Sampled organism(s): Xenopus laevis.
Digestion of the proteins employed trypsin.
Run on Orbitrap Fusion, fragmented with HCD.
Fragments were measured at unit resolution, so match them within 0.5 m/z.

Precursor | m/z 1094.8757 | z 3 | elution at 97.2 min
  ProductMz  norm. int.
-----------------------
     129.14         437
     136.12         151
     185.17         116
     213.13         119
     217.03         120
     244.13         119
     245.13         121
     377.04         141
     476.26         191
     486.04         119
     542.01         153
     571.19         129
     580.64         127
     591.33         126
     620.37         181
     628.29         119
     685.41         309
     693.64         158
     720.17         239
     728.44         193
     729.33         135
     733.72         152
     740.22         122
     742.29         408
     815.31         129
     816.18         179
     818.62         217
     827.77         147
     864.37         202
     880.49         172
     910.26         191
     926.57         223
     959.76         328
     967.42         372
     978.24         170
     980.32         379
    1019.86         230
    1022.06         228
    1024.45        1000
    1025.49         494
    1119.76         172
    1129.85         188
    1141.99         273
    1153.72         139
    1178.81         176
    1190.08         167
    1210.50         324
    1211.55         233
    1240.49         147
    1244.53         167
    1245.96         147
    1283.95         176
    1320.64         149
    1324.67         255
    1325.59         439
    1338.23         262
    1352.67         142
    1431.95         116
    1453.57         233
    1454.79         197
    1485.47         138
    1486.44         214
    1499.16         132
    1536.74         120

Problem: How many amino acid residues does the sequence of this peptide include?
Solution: Length: 29 residues.

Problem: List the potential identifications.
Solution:
* KIAPFVSHNFNNLFSLENWGGATFDVAMR (very high, 99%)

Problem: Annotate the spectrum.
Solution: 1024.45 y10, 1025.49 y10 iso1, 742.29 b13^2, 980.32 b17^2, 967.42 y9, 1210.50 y11, 685.41 b12^2, 1324.67 y12, 1211.55 y11 iso1, 1453.57 y13, 476.26 y4, 880.49 b8, 827.77 y15^2, 1352.67 b12-17, 377.04 y3, 815.31 b14^2, 571.19 b10^2, 591.33 y5, 628.29 b11^2 or a6

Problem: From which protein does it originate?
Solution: Pyruvate carboxylase (LOC108715122, A0A1L8GCZ4), residues 589 to 617; the same sequence is also encoded elsewhere (other genes: 1).